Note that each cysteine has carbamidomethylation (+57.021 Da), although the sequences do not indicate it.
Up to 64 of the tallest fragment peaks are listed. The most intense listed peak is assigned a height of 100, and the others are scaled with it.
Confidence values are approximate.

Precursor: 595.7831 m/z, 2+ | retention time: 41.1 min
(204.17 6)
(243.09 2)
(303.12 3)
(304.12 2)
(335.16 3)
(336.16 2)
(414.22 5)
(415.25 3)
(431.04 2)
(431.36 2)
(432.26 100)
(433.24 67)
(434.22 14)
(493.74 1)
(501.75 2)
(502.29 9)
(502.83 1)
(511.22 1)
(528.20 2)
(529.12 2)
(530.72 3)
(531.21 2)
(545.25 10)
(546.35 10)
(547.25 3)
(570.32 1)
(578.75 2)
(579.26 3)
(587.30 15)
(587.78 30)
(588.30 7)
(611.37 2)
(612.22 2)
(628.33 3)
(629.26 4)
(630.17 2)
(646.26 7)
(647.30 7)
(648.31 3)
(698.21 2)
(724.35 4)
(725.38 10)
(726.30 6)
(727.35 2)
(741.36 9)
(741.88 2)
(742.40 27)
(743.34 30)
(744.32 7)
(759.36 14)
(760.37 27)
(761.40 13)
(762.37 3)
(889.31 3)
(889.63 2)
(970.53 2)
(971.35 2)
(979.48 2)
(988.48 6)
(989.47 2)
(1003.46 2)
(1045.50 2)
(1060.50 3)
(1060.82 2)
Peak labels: 204.17: y2 | 335.16: y3 | 432.26: y4 | 760.37: y7 | 303.12: b3 | 431.04: b4 | 646.26: b6 | 759.36: b7 | 743.34: y7-NH3 | 741.36: b7-H2O | 545.25: b5 or y5 | 742.40: y7-H2O or b7-NH3 | 744.32: y7-NH3 iso1 | 761.40: y7 iso1
Top candidate: MGNQNTLPMGK
Reliability: 99%
Could also be: -
Modified residues: none
Theoretical neutral mass: 1189.5584 Da
Bond coverage: 6 of 10
Protein: Uncharacterized protein (AB1Y20_015210, A0AB34JX60)
Position in protein: 181-191
Taxon: Prymnesium parvum
Neutral mass: 1189.552 Da

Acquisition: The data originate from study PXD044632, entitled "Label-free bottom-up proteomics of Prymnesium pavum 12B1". Sample: Prymnesium parvum. Bottom-up label-free proteomics of the haptophyte alga Prymnesium parvum strain 12B1, aimed at finding tryptic peptides that confirm expression of the putative giant PKZILLA polyketide synthase proteins. One cell pellet was digested and injected three times as technical replicates. Sample conditions: strain: 12B1; material: lyophilized cell pellet; extract: tryptic peptides (urea/SDS lysate). Digestion: trypsin. Which instrument and fragmentation? Orbitrap Fusion and CID. Expect fragment mass errors of up to 0.5 m/z.